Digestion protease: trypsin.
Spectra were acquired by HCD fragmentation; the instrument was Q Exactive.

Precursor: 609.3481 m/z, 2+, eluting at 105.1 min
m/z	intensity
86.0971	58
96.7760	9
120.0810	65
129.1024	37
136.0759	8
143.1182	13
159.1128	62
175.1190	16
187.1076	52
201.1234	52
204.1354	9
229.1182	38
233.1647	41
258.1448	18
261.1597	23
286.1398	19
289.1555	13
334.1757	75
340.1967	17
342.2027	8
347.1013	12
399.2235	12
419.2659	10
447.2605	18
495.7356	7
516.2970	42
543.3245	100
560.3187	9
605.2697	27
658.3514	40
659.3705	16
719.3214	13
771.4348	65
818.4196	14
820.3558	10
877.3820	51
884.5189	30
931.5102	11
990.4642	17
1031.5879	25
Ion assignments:
y4: 543.3245
y5 +D: 658.3514
y6 +I: 771.4348
y7 +I: 884.5189
y8 +F: 1031.5879
y8²⁺: 516.2970
b2 +SV: 187.1076
b3 +F: 334.1757
b4 +I: 447.2605
y1-H2O: 129.1024
a2: 159.1128
a4: 419.2659
int(ID-CO): 201.1234
int(ID): 229.1182
int(FI-CO): 233.1647
int(FI): 261.1597
int(IID): 342.2027
imm(L/I): 86.0971
imm(F): 120.0810
Possible identities:
1. SVFIIDPNK[Carbamidomethyl]K | 0.70
2. other | 0.30
Observed mass: 1216.682 Da